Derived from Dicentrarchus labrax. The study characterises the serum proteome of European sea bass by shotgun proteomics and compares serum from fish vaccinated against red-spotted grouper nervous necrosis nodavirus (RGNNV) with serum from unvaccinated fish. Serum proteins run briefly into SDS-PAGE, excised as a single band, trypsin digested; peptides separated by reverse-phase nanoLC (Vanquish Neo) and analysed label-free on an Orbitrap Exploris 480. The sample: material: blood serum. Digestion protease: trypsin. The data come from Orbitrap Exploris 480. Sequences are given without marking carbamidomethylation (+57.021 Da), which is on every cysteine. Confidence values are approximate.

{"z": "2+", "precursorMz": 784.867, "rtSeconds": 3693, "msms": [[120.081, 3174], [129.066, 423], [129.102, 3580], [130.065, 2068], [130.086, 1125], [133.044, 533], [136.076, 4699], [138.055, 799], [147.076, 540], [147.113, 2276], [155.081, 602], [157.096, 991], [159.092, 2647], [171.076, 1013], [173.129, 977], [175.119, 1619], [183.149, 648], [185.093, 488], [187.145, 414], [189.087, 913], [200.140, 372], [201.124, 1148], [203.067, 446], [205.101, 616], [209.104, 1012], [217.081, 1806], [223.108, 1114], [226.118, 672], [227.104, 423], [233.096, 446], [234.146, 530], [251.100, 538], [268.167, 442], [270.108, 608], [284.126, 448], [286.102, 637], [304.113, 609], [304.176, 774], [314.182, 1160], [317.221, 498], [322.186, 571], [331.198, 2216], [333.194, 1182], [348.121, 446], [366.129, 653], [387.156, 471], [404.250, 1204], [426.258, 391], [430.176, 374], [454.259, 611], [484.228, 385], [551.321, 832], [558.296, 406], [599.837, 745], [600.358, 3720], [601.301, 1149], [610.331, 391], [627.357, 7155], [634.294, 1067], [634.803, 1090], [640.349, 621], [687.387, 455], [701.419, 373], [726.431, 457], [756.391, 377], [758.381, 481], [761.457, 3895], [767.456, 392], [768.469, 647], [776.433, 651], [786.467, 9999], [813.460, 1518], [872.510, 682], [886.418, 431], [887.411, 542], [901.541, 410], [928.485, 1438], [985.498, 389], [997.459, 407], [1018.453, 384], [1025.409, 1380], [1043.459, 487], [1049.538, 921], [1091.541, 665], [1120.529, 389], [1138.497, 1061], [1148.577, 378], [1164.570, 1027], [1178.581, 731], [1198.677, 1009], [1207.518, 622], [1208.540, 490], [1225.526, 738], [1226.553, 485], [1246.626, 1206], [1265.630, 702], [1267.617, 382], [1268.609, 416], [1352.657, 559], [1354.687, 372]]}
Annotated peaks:
ion	m/z
y1 +K	147.113
y3 +GL	317.221
y4 +S	404.250
y5 +F	551.321
y7 +PL	761.457
y9 +CQ	1049.538
y10 +D	1164.570
y11 +T	1265.630
y12 +S	1352.657
b2 +TD	217.081
b3 +S	304.113
y1-H2O	129.102
y1-NH3	130.086
b3-H2O	286.102
b4-H2O	387.156
a2	189.087
imm(F)	120.081
imm(C(cam))	133.044
Plausible peptides: {"TDSTDCQPLFSGLK": "99%"}
PTMs: only the fixed ones | Theoretical neutral mass: 1567.7188 Da | Explained intensity: 23% | Cleavages seen: 9 of 13 | Protein: Apolipoprotein Ba (apoba, A0A8C4DSJ0) | Position in protein: 948-961 | Organism: Dicentrarchus labrax | Observed mass: 1567.719 Da | Residues whose order the peaks leave open: T1-D2, C6-Q7, P8-L9, G12-L13